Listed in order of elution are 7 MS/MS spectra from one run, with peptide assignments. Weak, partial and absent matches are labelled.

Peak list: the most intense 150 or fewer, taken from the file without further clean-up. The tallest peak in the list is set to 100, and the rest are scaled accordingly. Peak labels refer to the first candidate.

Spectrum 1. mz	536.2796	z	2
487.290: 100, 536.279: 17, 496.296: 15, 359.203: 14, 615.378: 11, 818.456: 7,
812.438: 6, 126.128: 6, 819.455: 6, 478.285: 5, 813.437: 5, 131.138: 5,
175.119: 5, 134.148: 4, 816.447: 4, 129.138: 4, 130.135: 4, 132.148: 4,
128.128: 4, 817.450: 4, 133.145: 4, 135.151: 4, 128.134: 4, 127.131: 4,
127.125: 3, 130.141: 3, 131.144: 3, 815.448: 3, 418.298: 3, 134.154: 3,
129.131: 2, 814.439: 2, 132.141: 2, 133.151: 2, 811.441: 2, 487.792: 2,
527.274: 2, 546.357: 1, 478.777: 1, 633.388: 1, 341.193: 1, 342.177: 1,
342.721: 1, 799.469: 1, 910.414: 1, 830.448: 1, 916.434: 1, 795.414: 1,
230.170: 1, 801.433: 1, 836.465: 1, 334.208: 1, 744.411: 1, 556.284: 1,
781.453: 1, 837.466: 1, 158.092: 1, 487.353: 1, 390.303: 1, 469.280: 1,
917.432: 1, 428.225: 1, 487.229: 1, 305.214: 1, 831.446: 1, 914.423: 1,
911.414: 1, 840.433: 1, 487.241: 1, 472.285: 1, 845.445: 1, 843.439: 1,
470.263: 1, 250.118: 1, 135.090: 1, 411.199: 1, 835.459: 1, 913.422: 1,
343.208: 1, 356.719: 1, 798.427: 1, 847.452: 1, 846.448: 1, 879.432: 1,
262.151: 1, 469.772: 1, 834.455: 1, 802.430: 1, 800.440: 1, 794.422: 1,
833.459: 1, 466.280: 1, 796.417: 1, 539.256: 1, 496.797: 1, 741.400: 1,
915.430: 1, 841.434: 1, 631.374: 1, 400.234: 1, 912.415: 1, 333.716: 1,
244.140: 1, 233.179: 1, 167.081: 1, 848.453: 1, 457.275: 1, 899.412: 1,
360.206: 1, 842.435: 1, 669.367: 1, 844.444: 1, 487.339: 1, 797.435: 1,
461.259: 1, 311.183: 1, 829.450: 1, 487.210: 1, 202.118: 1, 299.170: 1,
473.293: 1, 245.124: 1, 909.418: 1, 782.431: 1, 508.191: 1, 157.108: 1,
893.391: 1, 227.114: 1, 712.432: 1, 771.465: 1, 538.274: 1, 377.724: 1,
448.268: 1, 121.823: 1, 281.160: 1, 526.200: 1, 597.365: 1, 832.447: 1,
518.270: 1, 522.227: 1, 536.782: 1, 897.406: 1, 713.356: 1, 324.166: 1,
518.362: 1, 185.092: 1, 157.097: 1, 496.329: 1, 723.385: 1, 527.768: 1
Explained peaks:
mz,ion
175.119,y1
359.203,y3
526.200,y4
418.298,b1
546.357,b3
713.356,b4
157.108,y1-H2O
158.092,y1-NH3
341.193,y3-H2O
342.177,y3-NH3
428.225,y4-H3PO4
508.191,y4-H2O
556.284,y6-H3PO4
615.378,b4-H3PO4
799.469,b6-H3PO4
879.432,b6-H2O
390.303,a1
518.362,a3
487.290,precursor-H3PO4++
527.274,precursor-H2O++
527.768,precursor-NH3++
536.279,precursor++
157.097,internal-SP-CO
167.081,internal-SP-H2O
185.092,internal-SP
305.214,tag ion
126.128,tag reporter
127.125,tag reporter
127.131,tag reporter
128.128,tag reporter
128.134,tag reporter
129.131,tag reporter
129.138,tag reporter
130.135,tag reporter
130.141,tag reporter
131.138,tag reporter
131.144,tag reporter
132.141,tag reporter
132.148,tag reporter
133.145,tag reporter
133.151,tag reporter
134.148,tag reporter
134.154,tag reporter
135.151,tag reporter
360.206,y3 isotope
487.792,precursor-H3PO4++ isotope
536.782,precursor++ isotope
Peptide: (+304.21)-IAGS(+79.97)SPR, 35%; alternatively (+304.21)-LAGS(+79.97)SPR, 35%; alternatively (+304.21)-IAGSS(+79.97)PR, 20%

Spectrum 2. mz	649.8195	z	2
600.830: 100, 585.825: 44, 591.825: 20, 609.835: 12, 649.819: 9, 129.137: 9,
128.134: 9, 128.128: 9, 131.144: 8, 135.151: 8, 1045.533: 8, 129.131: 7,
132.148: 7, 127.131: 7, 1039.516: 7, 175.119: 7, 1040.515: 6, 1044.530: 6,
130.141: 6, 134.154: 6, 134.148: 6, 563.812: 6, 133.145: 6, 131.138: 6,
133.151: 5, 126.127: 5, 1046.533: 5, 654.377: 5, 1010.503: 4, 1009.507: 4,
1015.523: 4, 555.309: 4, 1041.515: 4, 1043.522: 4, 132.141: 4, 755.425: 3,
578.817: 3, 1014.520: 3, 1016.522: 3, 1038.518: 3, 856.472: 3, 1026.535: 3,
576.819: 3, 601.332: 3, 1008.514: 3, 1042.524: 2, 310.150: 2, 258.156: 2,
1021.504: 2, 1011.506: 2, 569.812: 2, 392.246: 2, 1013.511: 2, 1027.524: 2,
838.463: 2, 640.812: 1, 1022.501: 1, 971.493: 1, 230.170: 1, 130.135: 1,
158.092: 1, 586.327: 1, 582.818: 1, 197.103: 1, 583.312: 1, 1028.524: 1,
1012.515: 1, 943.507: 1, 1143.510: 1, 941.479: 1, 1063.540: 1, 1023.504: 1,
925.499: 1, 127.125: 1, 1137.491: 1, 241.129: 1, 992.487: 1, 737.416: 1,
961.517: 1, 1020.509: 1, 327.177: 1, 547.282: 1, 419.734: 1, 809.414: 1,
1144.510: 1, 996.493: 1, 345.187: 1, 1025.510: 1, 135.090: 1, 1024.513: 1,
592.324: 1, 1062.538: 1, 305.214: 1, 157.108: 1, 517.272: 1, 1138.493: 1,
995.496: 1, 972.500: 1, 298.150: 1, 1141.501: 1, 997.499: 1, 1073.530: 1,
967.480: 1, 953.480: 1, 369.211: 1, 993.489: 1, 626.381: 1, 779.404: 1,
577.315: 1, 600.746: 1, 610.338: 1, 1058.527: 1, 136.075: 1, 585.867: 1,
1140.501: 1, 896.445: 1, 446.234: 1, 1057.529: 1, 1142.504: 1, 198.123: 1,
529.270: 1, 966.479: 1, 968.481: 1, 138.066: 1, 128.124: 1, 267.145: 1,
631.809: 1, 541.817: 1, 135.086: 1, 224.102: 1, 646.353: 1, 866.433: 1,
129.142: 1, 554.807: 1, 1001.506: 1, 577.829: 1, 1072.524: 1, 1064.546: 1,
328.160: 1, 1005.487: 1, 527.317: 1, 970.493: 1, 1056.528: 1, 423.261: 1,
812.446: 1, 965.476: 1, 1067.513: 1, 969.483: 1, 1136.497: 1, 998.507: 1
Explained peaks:
mz,ion
175.119,y1
392.246,b1
555.309,b2
654.377,b3
755.425,b4
856.472,b5
943.507,b6
157.108,y1-H2O
158.092,y1-NH3
258.156,y2-H3PO4
345.187,y3-H3PO4
446.234,y4-H3PO4
547.282,y5-H3PO4
646.353,y6-H3PO4
809.414,y7-H3PO4
737.416,b4-H2O
838.463,b5-H2O
925.499,b6-H2O
1026.535,b7-H3PO4
527.317,a2
626.381,a3
600.830,precursor-H3PO4++
640.812,precursor-H2O++
649.819,precursor++
136.075,immonium Y
305.214,tag ion
126.127,tag reporter
127.125,tag reporter
127.131,tag reporter
128.124,tag reporter
128.128,tag reporter
128.134,tag reporter
129.131,tag reporter
129.137,tag reporter
129.142,tag reporter
130.135,tag reporter
130.141,tag reporter
131.138,tag reporter
131.144,tag reporter
132.141,tag reporter
132.148,tag reporter
133.145,tag reporter
133.151,tag reporter
134.148,tag reporter
134.154,tag reporter
135.151,tag reporter
601.332,precursor-H3PO4++ isotope
Peptide: (+304.21)-SYVTTST(+79.97)R, 95%; alternatively (+304.21)-SYVTTS(+79.97)TR, 5%
Positional isomers that this scan does not fully resolve.
Modifications: a TMTpro tag on the N-terminus and phosphorylation on T7
Matched intensity: 55%
Backbone bonds with an ion: 7 of 7
Source protein: Vimentin (VIM, P08670)

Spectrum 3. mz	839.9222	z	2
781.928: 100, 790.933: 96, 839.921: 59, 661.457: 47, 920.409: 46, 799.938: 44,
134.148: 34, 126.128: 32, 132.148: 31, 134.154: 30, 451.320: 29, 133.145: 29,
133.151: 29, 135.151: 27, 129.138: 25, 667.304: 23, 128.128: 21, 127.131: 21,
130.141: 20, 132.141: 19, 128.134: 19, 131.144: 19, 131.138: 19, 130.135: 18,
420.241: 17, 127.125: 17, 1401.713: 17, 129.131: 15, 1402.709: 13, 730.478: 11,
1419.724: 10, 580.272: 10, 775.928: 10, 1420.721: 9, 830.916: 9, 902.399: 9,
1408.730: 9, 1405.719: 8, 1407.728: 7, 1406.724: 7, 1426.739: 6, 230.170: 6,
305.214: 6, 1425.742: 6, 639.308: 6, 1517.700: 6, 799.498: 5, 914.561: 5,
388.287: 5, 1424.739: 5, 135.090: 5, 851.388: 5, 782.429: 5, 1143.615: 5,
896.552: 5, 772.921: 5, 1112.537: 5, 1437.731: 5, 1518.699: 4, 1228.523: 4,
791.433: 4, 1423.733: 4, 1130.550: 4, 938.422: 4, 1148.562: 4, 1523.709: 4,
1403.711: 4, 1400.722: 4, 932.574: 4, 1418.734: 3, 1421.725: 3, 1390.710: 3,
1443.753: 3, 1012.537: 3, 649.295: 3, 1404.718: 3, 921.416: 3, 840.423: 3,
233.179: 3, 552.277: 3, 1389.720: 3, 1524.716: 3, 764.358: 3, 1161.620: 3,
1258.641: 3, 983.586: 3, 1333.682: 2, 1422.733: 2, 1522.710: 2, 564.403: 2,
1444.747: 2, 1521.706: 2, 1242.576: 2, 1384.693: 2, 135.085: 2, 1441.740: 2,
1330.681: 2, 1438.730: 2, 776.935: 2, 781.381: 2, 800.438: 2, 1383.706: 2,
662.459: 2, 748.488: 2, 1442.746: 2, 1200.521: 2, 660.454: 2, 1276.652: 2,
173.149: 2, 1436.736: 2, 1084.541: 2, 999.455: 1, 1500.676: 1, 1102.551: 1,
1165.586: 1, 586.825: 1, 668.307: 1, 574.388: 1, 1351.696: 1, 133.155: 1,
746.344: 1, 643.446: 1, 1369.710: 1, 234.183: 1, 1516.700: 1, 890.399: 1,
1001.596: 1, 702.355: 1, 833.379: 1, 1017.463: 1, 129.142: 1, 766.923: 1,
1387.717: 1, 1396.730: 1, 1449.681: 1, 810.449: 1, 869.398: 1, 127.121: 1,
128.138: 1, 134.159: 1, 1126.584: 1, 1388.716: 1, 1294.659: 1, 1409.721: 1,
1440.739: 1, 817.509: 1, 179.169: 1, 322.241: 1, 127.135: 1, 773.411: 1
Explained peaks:
mz,ion
451.320,y1
564.403,y2
661.457,y3
1012.537,y6
420.241,b1
580.272,b2
667.304,b3
764.358,b4
851.388,b5
1228.523,b8
643.446,y3-H2O
730.478,y4-H3PO4
810.449,y4-H2O
817.509,y5-H3PO4
914.561,y6-H3PO4
1001.596,y7-H3PO4
1161.620,y8-H3PO4
1242.576,y8-NH3
649.295,b3-H2O
746.344,b4-H2O
833.379,b5-H2O
920.409,b6-H3PO4
1017.463,b7-H3PO4
1130.550,b8-H3PO4
552.277,a2
639.308,a3
1200.521,a8
790.933,precursor-H3PO4++
830.916,precursor-H2O++
839.921,precursor++
305.214,tag ion
126.128,tag reporter
127.121,tag reporter
127.125,tag reporter
127.131,tag reporter
127.135,tag reporter
128.128,tag reporter
128.134,tag reporter
128.138,tag reporter
129.131,tag reporter
129.138,tag reporter
129.142,tag reporter
130.135,tag reporter
130.141,tag reporter
131.138,tag reporter
131.144,tag reporter
132.141,tag reporter
132.148,tag reporter
133.145,tag reporter
133.151,tag reporter
133.155,tag reporter
134.148,tag reporter
134.154,tag reporter
134.159,tag reporter
135.151,tag reporter
662.459,y3 isotope
668.307,b3 isotope
791.433,precursor-H3PO4++ isotope
840.423,precursor++ isotope
921.416,b6-H3PO4 isotope
Peptide: (+304.21)-DC(+57.02)SPSS(+79.97)PLK(+304.21), 98%
Modifications: a TMTpro tag on the N-terminus, carbamidomethylation on C2, phosphorylation on S6 and a TMTpro tag on K9
Matched intensity: 66%
Backbone bonds with an ion: 8 of 8
Source protein: DmX-like protein 1 (DMXL1, Q9Y485)

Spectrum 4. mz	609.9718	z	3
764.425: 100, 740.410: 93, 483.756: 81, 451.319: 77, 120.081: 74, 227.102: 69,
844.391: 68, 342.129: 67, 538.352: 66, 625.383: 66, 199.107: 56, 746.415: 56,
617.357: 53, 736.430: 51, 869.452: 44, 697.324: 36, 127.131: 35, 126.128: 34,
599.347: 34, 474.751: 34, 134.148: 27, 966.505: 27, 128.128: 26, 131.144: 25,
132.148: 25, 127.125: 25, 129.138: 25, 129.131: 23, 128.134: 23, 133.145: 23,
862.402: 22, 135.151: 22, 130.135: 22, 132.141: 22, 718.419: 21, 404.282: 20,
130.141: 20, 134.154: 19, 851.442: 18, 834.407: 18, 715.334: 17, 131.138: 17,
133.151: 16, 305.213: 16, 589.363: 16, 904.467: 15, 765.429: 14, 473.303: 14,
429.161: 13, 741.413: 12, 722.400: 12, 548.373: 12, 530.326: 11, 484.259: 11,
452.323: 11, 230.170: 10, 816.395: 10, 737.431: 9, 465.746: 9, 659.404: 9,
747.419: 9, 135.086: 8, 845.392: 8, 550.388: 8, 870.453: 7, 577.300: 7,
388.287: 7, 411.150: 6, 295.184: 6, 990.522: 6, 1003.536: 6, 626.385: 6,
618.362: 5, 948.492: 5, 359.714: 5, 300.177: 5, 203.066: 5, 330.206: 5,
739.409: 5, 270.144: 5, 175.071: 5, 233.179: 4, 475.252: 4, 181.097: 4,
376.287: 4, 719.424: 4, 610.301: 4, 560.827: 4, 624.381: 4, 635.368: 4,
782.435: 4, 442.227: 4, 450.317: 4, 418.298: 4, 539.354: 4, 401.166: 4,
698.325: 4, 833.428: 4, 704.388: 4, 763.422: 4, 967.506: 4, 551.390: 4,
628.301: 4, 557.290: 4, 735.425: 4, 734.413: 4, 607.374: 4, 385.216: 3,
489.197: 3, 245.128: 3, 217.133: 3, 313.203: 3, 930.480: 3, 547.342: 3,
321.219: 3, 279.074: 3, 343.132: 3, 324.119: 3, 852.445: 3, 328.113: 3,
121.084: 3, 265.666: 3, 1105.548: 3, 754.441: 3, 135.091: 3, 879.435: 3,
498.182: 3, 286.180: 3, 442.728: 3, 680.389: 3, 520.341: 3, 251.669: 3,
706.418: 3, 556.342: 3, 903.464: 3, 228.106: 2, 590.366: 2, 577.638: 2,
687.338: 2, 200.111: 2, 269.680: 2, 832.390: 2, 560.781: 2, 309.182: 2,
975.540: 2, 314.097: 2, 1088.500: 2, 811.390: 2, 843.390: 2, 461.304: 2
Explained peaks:
mz,ion
451.319,y1
538.352,y2
269.680,y2++
625.383,y3
740.410,y4
869.452,y5
966.505,y6
483.756,y6++
557.290,y7++
404.282,b1
628.301,b3
715.334,b4
862.402,b5
1088.500,b7
520.341,y2-H2O
607.374,y3-H2O
722.400,y4-H2O
851.442,y5-H2O
948.492,y6-H2O
474.751,y6-H2O++
473.303,b2-H3PO4
530.326,b3-H3PO4
617.357,b4-H3PO4
697.324,b4-H2O
764.425,b5-H3PO4
844.391,b5-H2O
990.522,b7-H3PO4
1105.548,b8-H3PO4
376.287,a1
687.338,a4
834.407,a5
175.071,internal-SS
199.107,internal-PE-CO
203.066,internal-DS
217.133,internal-FP-CO
227.102,internal-PE
245.128,internal-FP
324.119,internal-PED-H2O
342.129,internal-PED
429.161,internal-PEDS
489.197,internal-FPED
120.081,immonium F
305.213,tag ion
126.128,tag reporter
127.125,tag reporter
127.131,tag reporter
128.128,tag reporter
128.134,tag reporter
129.131,tag reporter
129.138,tag reporter
130.135,tag reporter
130.141,tag reporter
131.138,tag reporter
131.144,tag reporter
132.141,tag reporter
132.148,tag reporter
133.145,tag reporter
133.151,tag reporter
134.148,tag reporter
134.154,tag reporter
135.151,tag reporter
121.084,immonium F isotope
200.111,internal-PE-CO isotope
228.106,internal-PE isotope
343.132,internal-PED isotope
452.323,y1 isotope
475.252,y6-H2O++ isotope
484.259,y6++ isotope
539.354,y2 isotope
618.362,b4-H3PO4 isotope
626.385,y3 isotope
698.325,b4-H2O isotope
741.413,y4 isotope
765.429,b5-H3PO4 isotope
845.392,b5-H2O isotope
852.445,y5-H2O isotope
870.453,y5 isotope
967.506,y6 isotope
Peptide: (+304.21)-VS(+79.97)GSFPEDSSK(+304.21), 99%
Modifications: a TMTpro tag on the N-terminus, phosphorylation on S2 and a TMTpro tag on K11
Matched intensity: 79%
Backbone bonds with an ion: 9 of 10
Source protein: Syntaxin-7 (STX7, O15400)

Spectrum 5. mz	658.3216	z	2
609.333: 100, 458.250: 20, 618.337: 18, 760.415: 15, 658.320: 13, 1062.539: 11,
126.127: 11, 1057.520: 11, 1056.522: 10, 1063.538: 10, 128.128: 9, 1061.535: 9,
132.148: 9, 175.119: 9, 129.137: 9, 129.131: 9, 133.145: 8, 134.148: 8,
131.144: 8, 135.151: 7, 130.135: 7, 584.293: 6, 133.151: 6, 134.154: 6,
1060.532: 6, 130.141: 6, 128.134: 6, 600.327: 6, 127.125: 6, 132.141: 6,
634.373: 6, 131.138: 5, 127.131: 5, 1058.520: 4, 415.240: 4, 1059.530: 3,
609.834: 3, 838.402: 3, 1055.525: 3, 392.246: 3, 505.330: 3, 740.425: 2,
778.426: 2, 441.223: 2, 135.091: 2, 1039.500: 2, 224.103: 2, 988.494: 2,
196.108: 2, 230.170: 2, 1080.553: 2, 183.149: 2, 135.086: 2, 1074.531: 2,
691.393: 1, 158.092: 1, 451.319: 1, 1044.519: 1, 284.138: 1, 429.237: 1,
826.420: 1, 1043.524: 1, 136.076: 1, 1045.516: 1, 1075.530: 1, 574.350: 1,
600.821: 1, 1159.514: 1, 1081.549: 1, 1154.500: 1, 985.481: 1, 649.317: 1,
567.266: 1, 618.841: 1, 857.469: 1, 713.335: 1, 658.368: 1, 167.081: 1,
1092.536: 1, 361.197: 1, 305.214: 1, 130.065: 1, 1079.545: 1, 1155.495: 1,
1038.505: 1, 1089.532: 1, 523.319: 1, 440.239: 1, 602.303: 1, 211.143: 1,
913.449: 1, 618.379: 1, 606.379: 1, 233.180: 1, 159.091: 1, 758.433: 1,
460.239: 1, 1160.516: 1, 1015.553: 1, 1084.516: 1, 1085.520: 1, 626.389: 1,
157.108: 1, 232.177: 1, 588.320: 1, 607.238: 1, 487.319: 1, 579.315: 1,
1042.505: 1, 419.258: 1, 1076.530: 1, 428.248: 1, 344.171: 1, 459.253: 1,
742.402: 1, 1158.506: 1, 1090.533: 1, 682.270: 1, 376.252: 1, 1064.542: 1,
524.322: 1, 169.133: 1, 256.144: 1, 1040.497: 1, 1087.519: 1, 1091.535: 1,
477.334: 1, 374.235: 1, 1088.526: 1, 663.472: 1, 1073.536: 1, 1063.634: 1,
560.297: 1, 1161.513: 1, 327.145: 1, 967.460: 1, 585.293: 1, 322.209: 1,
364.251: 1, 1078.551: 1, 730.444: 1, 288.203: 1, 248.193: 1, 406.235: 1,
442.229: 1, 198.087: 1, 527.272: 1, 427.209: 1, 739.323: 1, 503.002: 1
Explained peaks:
mz,ion
175.119,y1
361.197,y2
458.250,y3
682.270,y5
392.246,b1
505.330,b2
634.373,b3
691.393,b4
157.108,y1-H2O
158.092,y1-NH3
344.171,y2-NH3
440.239,y3-H2O
441.223,y3-NH3
527.272,y4-H3PO4
607.238,y4-H2O
584.293,y5-H3PO4
713.335,y6-H3PO4
826.420,y7-H3PO4
487.319,b2-H2O
760.415,b5-H3PO4
857.469,b6-H3PO4
364.251,a1
477.334,a2
606.379,a3
609.333,precursor-H3PO4++
649.317,precursor-H2O++
658.320,precursor++
256.144,internal-PW-CO
284.138,internal-PW
159.091,immonium W
305.214,tag ion
126.127,tag reporter
127.125,tag reporter
127.131,tag reporter
128.128,tag reporter
128.134,tag reporter
129.131,tag reporter
129.137,tag reporter
130.135,tag reporter
130.141,tag reporter
131.138,tag reporter
131.144,tag reporter
132.141,tag reporter
132.148,tag reporter
133.145,tag reporter
133.151,tag reporter
134.148,tag reporter
134.154,tag reporter
135.151,tag reporter
442.229,y3-NH3 isotope
459.253,y3 isotope
585.293,y5-H3PO4 isotope
609.834,precursor-H3PO4++ isotope
Peptide: (+304.21)-SLEGS(+79.97)PWR, 99%
Modifications: a TMTpro tag on the N-terminus and phosphorylation on S5
Matched intensity: 66%
Backbone bonds with an ion: 7 of 7
Source protein: Isoform 2 of Uncharacterized protein ZSWIM9 (ZSWIM9, Q86XI8-2)

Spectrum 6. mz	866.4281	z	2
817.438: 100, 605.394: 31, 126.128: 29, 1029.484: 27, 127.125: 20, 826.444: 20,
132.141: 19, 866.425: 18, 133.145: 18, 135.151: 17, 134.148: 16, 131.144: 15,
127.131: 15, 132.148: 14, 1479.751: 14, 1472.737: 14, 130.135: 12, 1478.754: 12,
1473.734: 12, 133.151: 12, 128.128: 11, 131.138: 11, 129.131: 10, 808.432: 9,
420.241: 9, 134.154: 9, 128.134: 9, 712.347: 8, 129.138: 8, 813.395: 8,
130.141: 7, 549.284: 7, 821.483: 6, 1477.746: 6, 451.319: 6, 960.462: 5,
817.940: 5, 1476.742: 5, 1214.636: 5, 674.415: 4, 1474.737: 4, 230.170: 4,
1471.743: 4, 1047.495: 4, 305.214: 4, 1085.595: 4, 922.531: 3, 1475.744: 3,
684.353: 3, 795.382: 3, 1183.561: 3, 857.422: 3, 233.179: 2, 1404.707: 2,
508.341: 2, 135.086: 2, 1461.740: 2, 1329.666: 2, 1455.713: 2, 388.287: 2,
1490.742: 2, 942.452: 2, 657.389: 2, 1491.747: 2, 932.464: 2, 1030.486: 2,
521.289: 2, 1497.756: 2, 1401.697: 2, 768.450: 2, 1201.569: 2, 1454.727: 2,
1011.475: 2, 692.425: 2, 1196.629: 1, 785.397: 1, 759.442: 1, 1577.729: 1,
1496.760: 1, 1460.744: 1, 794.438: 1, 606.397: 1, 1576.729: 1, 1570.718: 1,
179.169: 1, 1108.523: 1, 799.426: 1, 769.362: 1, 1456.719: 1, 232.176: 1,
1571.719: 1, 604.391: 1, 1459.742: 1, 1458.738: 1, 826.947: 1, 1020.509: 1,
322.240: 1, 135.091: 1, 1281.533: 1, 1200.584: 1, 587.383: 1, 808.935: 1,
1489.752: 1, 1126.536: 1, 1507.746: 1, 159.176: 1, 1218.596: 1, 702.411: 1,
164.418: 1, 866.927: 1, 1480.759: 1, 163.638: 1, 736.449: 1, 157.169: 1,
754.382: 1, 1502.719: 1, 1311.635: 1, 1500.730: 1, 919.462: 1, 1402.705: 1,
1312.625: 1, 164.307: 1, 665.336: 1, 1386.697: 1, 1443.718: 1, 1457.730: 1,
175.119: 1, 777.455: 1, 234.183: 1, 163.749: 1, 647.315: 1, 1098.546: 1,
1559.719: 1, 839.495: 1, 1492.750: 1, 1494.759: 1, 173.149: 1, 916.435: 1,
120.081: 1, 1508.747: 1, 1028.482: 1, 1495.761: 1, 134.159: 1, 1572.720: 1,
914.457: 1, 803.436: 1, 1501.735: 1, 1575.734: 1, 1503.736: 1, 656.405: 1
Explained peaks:
mz,ion
451.319,y1
508.341,y2
605.394,y3
919.462,y5
1020.509,y6
1183.561,y7
420.241,b1
549.284,b2
712.347,b3
813.395,b4
960.462,b5
1281.533,b8
587.383,y3-H2O
674.415,y4-H3PO4
754.382,y4-H2O
821.483,y5-H3PO4
922.531,y6-H3PO4
1085.595,y7-H3PO4
1214.636,y8-H3PO4
795.382,b4-H2O
942.452,b5-H2O
1029.484,b6-H3PO4
1126.536,b7-H3PO4
521.289,a2
684.353,a3
785.397,a4
932.464,a5
817.438,precursor-H3PO4++
857.422,precursor-H2O++
866.425,precursor++
120.081,immonium F
305.214,tag ion
126.128,tag reporter
127.125,tag reporter
127.131,tag reporter
128.128,tag reporter
128.134,tag reporter
129.131,tag reporter
129.138,tag reporter
130.135,tag reporter
130.141,tag reporter
131.138,tag reporter
131.144,tag reporter
132.141,tag reporter
132.148,tag reporter
133.145,tag reporter
133.151,tag reporter
134.148,tag reporter
134.154,tag reporter
134.159,tag reporter
135.151,tag reporter
606.397,y3 isotope
817.940,precursor-H3PO4++ isotope
866.927,precursor++ isotope
1030.486,b6-H3PO4 isotope
Peptide: (+304.21)-DEYTFS(+79.97)PGK(+304.21), 99%
Modifications: a TMTpro tag on the N-terminus, phosphorylation on S6 and a TMTpro tag on K9
Matched intensity: 74%
Backbone bonds with an ion: 8 of 8
Source protein: DNA topoisomerase 2-beta (TOP2B, Q02880)

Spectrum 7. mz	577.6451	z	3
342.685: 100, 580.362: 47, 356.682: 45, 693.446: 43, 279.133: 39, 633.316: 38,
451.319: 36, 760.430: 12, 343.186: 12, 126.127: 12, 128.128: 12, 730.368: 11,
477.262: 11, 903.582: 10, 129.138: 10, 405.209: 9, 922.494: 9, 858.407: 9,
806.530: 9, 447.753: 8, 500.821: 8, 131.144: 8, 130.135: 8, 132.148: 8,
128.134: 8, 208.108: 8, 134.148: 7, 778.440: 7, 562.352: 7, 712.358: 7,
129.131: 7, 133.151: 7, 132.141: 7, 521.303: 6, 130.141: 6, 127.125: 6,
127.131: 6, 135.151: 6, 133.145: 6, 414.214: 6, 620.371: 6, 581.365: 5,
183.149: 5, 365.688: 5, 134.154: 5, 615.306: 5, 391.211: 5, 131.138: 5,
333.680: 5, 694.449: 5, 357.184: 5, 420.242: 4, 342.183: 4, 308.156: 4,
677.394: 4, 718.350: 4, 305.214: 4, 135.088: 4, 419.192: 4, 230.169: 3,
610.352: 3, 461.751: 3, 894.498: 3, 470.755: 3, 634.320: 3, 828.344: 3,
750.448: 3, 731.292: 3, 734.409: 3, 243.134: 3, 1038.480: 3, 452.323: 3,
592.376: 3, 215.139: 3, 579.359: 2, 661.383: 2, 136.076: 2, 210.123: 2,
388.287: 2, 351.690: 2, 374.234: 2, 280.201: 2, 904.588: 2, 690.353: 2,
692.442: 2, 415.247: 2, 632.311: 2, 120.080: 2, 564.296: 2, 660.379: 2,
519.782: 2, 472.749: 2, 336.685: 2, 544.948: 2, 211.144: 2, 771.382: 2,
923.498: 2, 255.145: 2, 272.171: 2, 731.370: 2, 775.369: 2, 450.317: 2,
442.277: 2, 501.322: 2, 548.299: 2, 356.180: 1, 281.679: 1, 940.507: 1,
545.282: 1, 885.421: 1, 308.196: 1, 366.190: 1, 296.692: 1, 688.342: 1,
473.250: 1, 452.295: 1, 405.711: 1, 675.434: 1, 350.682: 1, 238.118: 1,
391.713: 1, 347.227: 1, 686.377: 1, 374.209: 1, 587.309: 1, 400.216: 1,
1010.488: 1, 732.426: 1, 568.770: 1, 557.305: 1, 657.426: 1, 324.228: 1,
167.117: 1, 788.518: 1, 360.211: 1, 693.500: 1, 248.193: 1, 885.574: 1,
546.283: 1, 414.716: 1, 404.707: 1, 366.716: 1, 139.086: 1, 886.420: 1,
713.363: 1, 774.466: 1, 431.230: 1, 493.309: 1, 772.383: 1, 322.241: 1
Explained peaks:
mz,ion
451.319,y1
580.362,y2
693.446,y3
347.227,y3++
806.530,y4
903.582,y5
452.295,y5++
500.821,y6++
420.242,b1
477.262,b2
564.296,b3
731.292,b4
828.344,b5
1038.480,b7
562.352,y2-H2O
281.679,y2-H2O++
675.434,y3-H2O
788.518,y4-H2O
885.574,y5-H2O
633.316,b4-H3PO4
730.368,b5-H3PO4
940.507,b7-H3PO4
1010.488,a7
308.196,internal-PPL
324.228,internal-PLL
305.214,tag ion
126.127,tag reporter
127.125,tag reporter
127.131,tag reporter
128.128,tag reporter
128.134,tag reporter
129.131,tag reporter
129.138,tag reporter
130.135,tag reporter
130.141,tag reporter
131.138,tag reporter
131.144,tag reporter
132.141,tag reporter
132.148,tag reporter
133.145,tag reporter
133.151,tag reporter
134.148,tag reporter
134.154,tag reporter
135.151,tag reporter
452.323,y1 isotope
501.322,y6++ isotope
581.365,y2 isotope
634.320,b4-H3PO4 isotope
694.449,y3 isotope
731.370,b5-H3PO4 isotope
904.588,y5 isotope
Peptide: (+304.21)-DGSS(+79.97)PPLLEK(+304.21), 98%
Modifications: a TMTpro tag on the N-terminus, phosphorylation on S4 and a TMTpro tag on K10
Matched intensity: 47%
Backbone bonds with an ion: 9 of 9
Source protein: BCL-6 corepressor (BCOR, Q6W2J9)

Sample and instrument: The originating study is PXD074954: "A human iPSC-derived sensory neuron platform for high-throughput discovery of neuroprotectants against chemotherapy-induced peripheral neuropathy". This sample is of Homo sapiens origin. Experimental condition: run type: fraction series; extract: Fe-NTA phosphopeptide enrichment; fraction: 4. The proteins had been digested by trypsin. The measurements used Orbitrap Ascend as the mass spectrometer and HCD for fragmentation.